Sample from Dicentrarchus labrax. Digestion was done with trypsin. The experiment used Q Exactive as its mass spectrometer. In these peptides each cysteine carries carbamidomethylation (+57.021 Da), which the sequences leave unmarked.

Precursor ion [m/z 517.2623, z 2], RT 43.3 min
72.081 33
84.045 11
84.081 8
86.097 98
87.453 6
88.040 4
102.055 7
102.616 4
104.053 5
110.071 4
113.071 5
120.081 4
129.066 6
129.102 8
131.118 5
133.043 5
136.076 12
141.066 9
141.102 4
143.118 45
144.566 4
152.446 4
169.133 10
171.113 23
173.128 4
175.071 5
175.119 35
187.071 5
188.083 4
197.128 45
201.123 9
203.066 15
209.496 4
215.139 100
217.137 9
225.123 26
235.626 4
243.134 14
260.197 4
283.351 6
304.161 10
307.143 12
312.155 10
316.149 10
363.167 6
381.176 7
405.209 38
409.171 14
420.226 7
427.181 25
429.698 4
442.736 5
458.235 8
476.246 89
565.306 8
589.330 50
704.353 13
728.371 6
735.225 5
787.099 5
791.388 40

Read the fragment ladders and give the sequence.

The precursor at m/z 517.2623, charge 2+, has a neutral mass of 1032.510 Da.

Beginning at water plus a proton (19.018), read the y ions from the C-terminus:
y1 175.119: +156.101 = R
y2 304.161: +129.042 = E
y3 405.209: +101.048 = T
y4 476.246: +71.037 = A
y5 589.330: +113.084 = L/I
y6 704.353: +115.023 = D
y7 791.388: +87.035 = S
From the last y ion to the whole peptide (MH+): 242.13 = a gap that may be E + L/I, or K + N (this step gives no order)

What the steps support is [242.13 Da]SDLATER; they leave the rest open. Leu and Ile weigh the same, so both are written L.

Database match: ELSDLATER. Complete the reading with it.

Gap 242.13 -> EL (242.127)
Total: 1032.509 Da calculated, 1032.510 Da from the precursor.

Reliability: almost certain
Assignments: 175.119 [y1] | 304.161 [y2] | 405.209 [y3] | 476.246 [y4] | 589.330 [y5] | 704.353 [y6] | 791.388 [y7] | 243.134 [b2] | 458.235 [y4-H2O] | 225.123 [b2-H2O] | 312.155 [b3-H2O] | 427.181 [b4-H2O] | 102.055 [a1] | 215.139 [a2] | 173.128 [int(LS-CO)] | 175.071 [int(SD-CO)] | 201.123 [int(LS)] | 203.066 [int(SD)] | 316.149 [int(LSD)] | 84.045 [Imm-E-H2O] | 86.097 [Imm-L/I] | 88.040 [Imm-D]